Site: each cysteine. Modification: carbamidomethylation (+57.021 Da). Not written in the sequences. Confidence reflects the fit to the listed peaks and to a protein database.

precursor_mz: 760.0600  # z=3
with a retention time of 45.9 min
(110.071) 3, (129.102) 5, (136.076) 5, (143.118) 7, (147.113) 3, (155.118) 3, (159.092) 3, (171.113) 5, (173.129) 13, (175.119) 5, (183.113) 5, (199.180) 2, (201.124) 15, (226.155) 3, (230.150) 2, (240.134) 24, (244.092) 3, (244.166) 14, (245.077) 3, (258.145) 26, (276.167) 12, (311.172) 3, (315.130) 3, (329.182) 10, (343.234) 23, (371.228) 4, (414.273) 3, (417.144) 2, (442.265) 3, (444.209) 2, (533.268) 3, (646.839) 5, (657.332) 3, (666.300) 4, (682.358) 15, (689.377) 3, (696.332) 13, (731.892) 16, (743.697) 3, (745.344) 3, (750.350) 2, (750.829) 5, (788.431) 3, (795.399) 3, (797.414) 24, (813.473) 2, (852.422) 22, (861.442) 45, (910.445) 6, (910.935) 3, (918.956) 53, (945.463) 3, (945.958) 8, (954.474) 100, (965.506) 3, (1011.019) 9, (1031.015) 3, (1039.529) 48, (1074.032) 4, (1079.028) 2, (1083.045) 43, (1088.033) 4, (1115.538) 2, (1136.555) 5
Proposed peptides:
- LSGLADQMVARGNLGVYQETR (confidence 99%)
Precursor mass error: +2.0 ppm; Intensity explained: 87%; Cleavages seen: 17 of 20; Source protein: CD2 antigen cytoplasmic tail-binding protein 2 (CD2BP2, O95400); Species: Homo sapiens; Measured neutral mass: 2277.158 Da; Order taken from the database: R11-N13, Q18-E19
Assigned peaks: y1 (175.119) | y2 (276.167) | y4 (533.268) | y5 (696.332) | y6 (795.399) | y7 (852.422) | y8 (965.506) | y11^2+ (646.839) | y12^2+ (682.358) | y13^2+ (731.892) | y14^2+ (797.414) | y15^2+ (861.442) | y16^2+ (918.956) | y17^2+ (954.474) | y18^2+ (1011.019) | y19^2+ (1039.529) | y20^2+ (1083.045) | b2 (201.124) | b3 (258.145) | b4 (371.228) | b5 (442.265) | b13^2+ (657.332) | y16-NH3^2+ (910.445) | y17-H2O^2+ (945.463) | y17-NH3^2+ (945.958) | y19-NH3^2+ (1031.015) | y20-H2O^2+ (1074.032) | b2-H2O (183.113) | b3-H2O (240.134) | a2 (173.129) | a3 (230.150) | a4 (343.234) | a5 (414.273) | int. GL-CO (143.118) | int. GL (171.113) | int. DQ (244.092) | int. ADQ (315.130) | int. SGLA (329.182) | imm(Y) (136.076)

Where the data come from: The biological material was derived from Homo sapiens. Proteolytic enzyme: trypsin. MS2 fragmentation method: HCD.